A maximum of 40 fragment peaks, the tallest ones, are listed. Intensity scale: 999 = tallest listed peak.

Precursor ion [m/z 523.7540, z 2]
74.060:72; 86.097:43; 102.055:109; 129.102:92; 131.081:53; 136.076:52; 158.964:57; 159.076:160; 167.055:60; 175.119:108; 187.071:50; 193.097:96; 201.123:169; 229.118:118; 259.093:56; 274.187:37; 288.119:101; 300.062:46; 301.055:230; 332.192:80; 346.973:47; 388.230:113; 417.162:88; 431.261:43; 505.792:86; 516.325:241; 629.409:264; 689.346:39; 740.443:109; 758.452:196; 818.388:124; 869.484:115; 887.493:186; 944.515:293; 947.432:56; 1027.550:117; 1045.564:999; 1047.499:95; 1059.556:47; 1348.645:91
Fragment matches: Imm-E (102.055), y1-H2O (129.102), a2 (201.123), b2 (229.118), y4 (332.192), y5 (431.261), y7 (689.346), y8 (818.388), y9 (947.432)
Peptide call: VEEEEVGAGK (prob. 90%)
Chemical formula: C43H71N11O19 | Calculated mass: 1045.4928 Da | Precursor mass error: +0.6 ppm | Explained intensity: 16% | Protein's organism: Candidatus Nitrosocaldus | Neutral mass: 1045.493 Da | Order not fixed by the main ion series: G7-K10

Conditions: The material is from Candidatus Nitrosocaldus cavascurensis. The study investigates the subunit composition of the archaeal ammonia monooxygenase (AMO) complex using blue-native PAGE complexome profiling of membrane protein complexes. This dataset covers the thermophilic ammonia-oxidizing archaeon Nitrosocaldus cavascurensis, grown as a bioreactor batch culture; selected gel bands from one membrane preparation were analysed by mass spectrometry. Sample details: material: cell membrane fraction; medium: freshwater medium with 1 mM ammonium chloride and 1 mM pyruvate; setting: bioreactor batch culture at 68 °C, pH 7.0; extract: n-dodecyl-beta-D-maltoside solubilized membrane proteins, blue-native PAGE gel bands. Enzymatic digestion was performed using trypsin. Instrument for these spectra: Q Exactive HF. Fragment peaks have been charge-reduced to 1+ wherever their charge could be determined.